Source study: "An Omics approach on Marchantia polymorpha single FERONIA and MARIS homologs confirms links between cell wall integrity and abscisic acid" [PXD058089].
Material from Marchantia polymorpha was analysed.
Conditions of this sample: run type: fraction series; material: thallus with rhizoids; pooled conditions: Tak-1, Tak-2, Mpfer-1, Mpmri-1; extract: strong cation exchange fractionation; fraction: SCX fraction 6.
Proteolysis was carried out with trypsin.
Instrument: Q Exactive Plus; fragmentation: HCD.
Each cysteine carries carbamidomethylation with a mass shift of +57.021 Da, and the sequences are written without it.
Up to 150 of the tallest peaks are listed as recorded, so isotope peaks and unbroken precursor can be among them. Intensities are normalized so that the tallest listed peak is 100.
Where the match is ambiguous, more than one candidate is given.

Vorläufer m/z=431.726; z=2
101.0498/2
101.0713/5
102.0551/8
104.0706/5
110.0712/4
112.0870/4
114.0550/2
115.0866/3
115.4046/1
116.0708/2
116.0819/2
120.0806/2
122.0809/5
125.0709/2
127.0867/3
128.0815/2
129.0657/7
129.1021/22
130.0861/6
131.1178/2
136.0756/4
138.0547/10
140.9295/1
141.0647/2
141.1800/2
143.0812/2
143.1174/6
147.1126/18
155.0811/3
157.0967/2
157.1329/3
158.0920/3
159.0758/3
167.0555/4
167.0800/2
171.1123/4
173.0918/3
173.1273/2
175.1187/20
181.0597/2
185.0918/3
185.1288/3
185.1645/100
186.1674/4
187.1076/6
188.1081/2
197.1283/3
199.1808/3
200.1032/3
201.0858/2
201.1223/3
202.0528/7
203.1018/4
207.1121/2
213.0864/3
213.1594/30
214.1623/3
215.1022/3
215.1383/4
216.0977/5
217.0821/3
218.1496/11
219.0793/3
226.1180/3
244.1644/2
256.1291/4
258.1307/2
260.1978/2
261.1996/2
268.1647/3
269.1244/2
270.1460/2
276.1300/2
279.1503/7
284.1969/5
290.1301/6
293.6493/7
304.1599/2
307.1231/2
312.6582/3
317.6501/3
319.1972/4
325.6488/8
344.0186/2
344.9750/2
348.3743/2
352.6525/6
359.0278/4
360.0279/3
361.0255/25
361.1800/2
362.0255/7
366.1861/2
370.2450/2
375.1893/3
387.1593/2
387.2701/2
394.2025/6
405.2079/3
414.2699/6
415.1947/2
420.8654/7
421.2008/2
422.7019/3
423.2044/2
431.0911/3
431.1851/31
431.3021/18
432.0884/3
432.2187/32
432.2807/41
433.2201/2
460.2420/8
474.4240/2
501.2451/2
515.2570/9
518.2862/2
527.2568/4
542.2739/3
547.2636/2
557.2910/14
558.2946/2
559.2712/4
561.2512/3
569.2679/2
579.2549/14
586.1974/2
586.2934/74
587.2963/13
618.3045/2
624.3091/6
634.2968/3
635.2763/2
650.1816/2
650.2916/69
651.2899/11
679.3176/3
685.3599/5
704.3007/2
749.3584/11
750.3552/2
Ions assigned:
175.1187,y(1)
304.1599,y(2)
579.2549,y(5)
290.1301,y(5)^2
650.2916,y(6)
325.6488,y(6)^2
749.3584,y(7)
213.1594,b(2)
284.1969,b(3)
158.0920,y(1)-NH3
415.1947,y(4)-NH3
515.2570,y(5)-CH4SO
561.2512,y(5)-H2O
258.1307,y(5)-CH4SO^2
586.2934,y(6)-CH4SO
293.6493,y(6)-CH4SO^2
685.3599,y(7)-CH4SO
185.1645,a(2)
102.0551,imm E
112.0870,imm R-NH3
186.1674,a(2)+i
214.1623,b(2)+i
587.2963,y(6)-CH4SO+i
651.2899,y(6)+i
750.3552,y(7)+i
Call: LVAM[+15.9949]GAER
Estimated probability: 95%
Competing matches: none in contention
Modified residues: oxidation on M4; Share of listed intensity explained: 43%; Backbone bonds with an ion: 5 of 7; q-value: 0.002; From protein: NADP-dependent oxidoreductase domain-containing protein (AXG93_2891s1570, A0A176WPC2); Residues: 246-253; Measured neutral mass: 861.437 Da; Residues the ladder does not order: M4-A6